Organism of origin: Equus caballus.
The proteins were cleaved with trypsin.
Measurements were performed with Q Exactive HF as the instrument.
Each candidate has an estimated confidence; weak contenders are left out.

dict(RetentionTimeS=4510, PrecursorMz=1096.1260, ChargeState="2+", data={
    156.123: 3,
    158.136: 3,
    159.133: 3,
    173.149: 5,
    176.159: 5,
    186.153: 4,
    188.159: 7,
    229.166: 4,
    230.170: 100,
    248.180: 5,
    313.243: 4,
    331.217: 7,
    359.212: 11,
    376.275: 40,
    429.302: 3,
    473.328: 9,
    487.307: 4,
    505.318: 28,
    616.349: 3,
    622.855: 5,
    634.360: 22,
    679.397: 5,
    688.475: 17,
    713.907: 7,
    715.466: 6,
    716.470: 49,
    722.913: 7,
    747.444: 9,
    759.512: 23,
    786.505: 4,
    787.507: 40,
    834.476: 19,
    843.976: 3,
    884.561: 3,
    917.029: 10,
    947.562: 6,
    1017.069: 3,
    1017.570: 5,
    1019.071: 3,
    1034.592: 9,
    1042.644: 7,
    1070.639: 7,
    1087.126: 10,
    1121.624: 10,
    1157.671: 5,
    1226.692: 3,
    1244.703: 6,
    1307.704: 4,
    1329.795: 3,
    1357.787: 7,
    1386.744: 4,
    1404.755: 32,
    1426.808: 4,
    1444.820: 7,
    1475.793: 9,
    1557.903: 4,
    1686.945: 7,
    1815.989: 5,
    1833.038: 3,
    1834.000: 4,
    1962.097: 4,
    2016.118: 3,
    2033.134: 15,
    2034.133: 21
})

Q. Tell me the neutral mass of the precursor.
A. The expression (m/z − 1.00728) × 2 evaluates to 2190.237 Da.

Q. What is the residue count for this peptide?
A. Peptide length = 13 residues.

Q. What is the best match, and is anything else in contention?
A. (+229.16)-EK(+229.16)APWSSLSIEEK(+229.16)
Chance of being right: 0.99

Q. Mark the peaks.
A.
376.275,y1 +K(+229.16)
505.318,y2 +E
634.360,y3 +E
747.444,y4 +I
834.476,y5 +S
947.562,y6 +L
1034.592,y7 +S
1121.624,y8 +S
1307.704,y9 +W
1404.755,y10 +P
1475.793,y11 +A
1833.038,y12 +K(+229.16)
917.029,y12^2
359.212,b1 +(+229.16)-E
716.470,b2 +K(+229.16)
787.507,b3 +A
884.561,b4 +P
1070.639,b5 +W
1157.671,b6 +S
1244.703,b7 +S
622.855,b7^2
1357.787,b8 +L
679.397,b8^2
1444.820,b9 +S
722.913,b9^2
1557.903,b10 +I
1686.945,b11 +E
843.976,b11^2
1815.989,b12 +E
487.307,y2-H2O
616.349,y3-H2O
1017.570,y7-NH3
1386.744,y10-H2O
1226.692,b7-H2O
1426.808,b9-H2O
713.907,b9-H2O^2
331.217,a1
688.475,a2
759.512,a3
1042.644,a5
1329.795,a8
1087.126,precursor-H2O^2
429.302,K(+229.16)A internal
230.170,tag ion

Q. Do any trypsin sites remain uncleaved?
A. Yes, 1; the enzyme did not cut after K2.